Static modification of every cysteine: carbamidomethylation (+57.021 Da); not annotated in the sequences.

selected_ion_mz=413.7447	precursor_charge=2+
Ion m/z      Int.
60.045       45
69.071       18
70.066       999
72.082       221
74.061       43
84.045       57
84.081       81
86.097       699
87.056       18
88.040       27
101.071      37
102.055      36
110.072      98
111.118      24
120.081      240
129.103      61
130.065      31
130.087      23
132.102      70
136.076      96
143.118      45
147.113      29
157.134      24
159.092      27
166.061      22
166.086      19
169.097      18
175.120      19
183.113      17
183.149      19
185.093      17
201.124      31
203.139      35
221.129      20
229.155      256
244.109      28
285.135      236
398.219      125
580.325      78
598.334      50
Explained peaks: 60.045 [immonium S]; 70.066 [immonium P]; 86.097 [immonium L/I]; 110.072 [immonium H]; 120.081 [immonium F]; 132.102 [y1]; 183.113 [int IS-H2O]; 185.093 [int SP]; 201.124 [int IS]; 229.155 [y2]; 285.135 [b2]; 398.219 [b3]; 580.325 [b5-H2O]; 598.334 [b5]
Match: FHLISPL
ID confidence: 0.80
Could also be: none of these (0.20)
Observed mass: 825.475 Da

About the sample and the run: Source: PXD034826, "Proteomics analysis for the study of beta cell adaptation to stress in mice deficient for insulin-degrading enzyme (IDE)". The sample was prepared from Mus musculus. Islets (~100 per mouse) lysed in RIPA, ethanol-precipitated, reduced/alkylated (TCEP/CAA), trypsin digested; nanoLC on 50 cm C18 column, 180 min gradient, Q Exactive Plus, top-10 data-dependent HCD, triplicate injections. The sample: strain: NOD; material: pancreatic islets. Digest: trypsin. Fragment m/z values are singly charged equivalents where a charge could be assigned, and as recorded otherwise.